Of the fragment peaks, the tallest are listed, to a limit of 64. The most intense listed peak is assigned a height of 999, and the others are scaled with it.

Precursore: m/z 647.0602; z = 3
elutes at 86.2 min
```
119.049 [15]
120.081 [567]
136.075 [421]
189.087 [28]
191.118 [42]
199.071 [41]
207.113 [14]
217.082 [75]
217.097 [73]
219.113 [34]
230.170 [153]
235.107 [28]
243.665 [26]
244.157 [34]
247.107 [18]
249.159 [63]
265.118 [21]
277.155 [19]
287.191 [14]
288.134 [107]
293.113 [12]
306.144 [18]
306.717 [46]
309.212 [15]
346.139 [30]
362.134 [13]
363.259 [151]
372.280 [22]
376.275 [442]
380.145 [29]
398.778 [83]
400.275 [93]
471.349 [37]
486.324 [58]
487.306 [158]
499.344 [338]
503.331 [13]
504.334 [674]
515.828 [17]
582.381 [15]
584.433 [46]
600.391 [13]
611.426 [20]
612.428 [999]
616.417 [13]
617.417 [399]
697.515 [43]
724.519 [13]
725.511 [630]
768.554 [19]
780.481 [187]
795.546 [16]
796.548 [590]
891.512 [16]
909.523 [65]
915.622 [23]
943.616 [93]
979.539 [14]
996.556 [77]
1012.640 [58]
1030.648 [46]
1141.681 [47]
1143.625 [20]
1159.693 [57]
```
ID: (+229.16)-GLVLIAFSQ(+0.98)YLQK(+229.16)
Confidence: 0.99
Mods: a TMT 6/10/11-plex tag on the N-terminus, deamidation on Q9 and a TMT 6/10/11-plex tag on K13
Molecular formula: C87[13C]8H153N17[15N]2O23
Precursor error: -0.4 ppm
Backbone bonds with an ion: 12 of 12
Species: Mus musculus
Neutral mass: 1938.159 Da
Stretches of unproven order: none
Marked peaks:
612.428  b4
504.334  y2
725.511  b5
796.548  b6
120.081  immonium F
376.275  y1
136.075  immonium Y
617.417  y3
499.344  b3
780.481  y4
487.306  y2-17
230.170  intact tag
288.134  AFS-18 internal
400.275  b2
943.616  b7
996.556  y6
217.082  SQ(+0.98) internal
217.097  FS-18 internal
909.523  y5
249.159  YL-28 internal
1012.640  b8-18
486.324  y2-18
1159.693  b9
1141.681  b9-18
584.433  a4
1030.648  b8
697.515  a5
191.118  AF-28 internal
199.071  SQ(+0.98)-18 internal
471.349  a3
219.113  AF internal
244.157  y2-17^2
380.145  SQ(+0.98)Y internal
189.087  SQ(+0.98)-28 internal
235.107  FS internal
915.622  a7
372.280  a2
265.118  Q(+0.98)Y-28 internal
1143.625  y7
768.554  a6
277.155  YL internal
306.144  AFS internal
309.212  y3^2
207.113  FS-28 internal
287.191  b1
362.134  SQ(+0.98)Y-18 internal
600.391  y3-17
293.113  Q(+0.98)Y internal

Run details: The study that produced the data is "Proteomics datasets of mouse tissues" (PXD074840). Material from Mus musculus was analysed. Recorded for this sample: strain: C57BL/6N; sex: male and female mixed in TMT set. Digestion of the proteins employed trypsin. Instrument: Orbitrap Exploris 240 (fragmentation by HCD).